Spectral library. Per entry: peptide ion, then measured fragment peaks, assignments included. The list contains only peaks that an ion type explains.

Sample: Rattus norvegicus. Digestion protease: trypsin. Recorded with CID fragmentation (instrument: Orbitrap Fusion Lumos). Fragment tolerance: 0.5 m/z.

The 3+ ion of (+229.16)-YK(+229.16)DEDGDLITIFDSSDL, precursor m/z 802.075
861.75 <100> <b11^2>
754.58 <70> <b9^2>
683.28 <24> <y6>
897.45 <19> <y8>
935.01 <18> <b12^2>
1079.83 <10> <b15^2>
684.23 <9> <y6+i>
698.04 <8> <b8^2>
641.46 <7> <b7^2>
898.37 <7> <y8+i>
1036.26 <7> <b14^2>
1137.05 <6> <b16^2>
536.17 <5> <y5>
778.44 <5> <y7-18>
665.31 <5> <y6-18>
Posterior probability: 99%

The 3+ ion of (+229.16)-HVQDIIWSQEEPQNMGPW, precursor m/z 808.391
1033.38 <100> <b15^2>
798.13 <92> <b11^2>
1061.81 <77> <b16^2>
733.62 <42> <b10^2>
829.37 <39> <y7>
561.50 <29> <b7^2>
468.43 <21> <b6^2>
967.76 <19> <b14^2>
411.80 <18> <b5^2>
910.76 <16> <b13^2>
830.33 <15> <y7+i>
958.43 <14> <y8>
1302.55 <14> <y11>
935.53 <12> <b6>
669.11 <11> <b9^2>
302.19 <10> <y2>
355.19 <10> <b4^2>
359.19 <10> <y3>
1303.59 <9> <y11+i>
1488.68 <8> <y12>
660.17 <8> <b9-18^2>
1087.49 <7> <y9>
959.34 <6> <y8+i>
1489.68 <6> <y12+i>
822.43 <5> <b5>
1215.62 <5> <y10>
709.29 <5> <b4>
936.51 <4> <b6+i>
1088.46 <4> <y9+i>
Posterior probability: 99%

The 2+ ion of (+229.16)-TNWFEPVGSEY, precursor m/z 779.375
907.42 <100> <b5>
651.26 <72> <y6>
1103.56 <26> <b7>
761.30 <17> <b4-17>
770.35 <16> <p-18^2>
1247.66 <14> <b9>
631.27 <11> <b3>
455.17 <9> <y4>
750.36 <7> <a4>
1160.59 <7> <b8>
908.37 <6> <b5+i>
927.47 <5> <y8>
889.51 <5> <b5-18>
293.09 <4> <y2-18>
652.12 <4> <y6+i>
Posterior probability: 99%

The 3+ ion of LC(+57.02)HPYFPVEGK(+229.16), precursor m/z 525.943
507.92 <100> <b8^2>
562.31 <55> <y3>
433.23 <54> <y2>
572.23 <44> <b9^2>
544.31 <41> <y3-18>
519.96 <34> <p-18^3>
379.80 <34> <y5^2>
376.22 <33> <y1>
458.18 <19> <b7^2>
818.34 <16> <b6>
400.79 <14> <b6-18^2>
1014.41 <12> <b8>
563.24 <12> <y3+i>
600.96 <11> <b10^2>
Posterior probability: 99%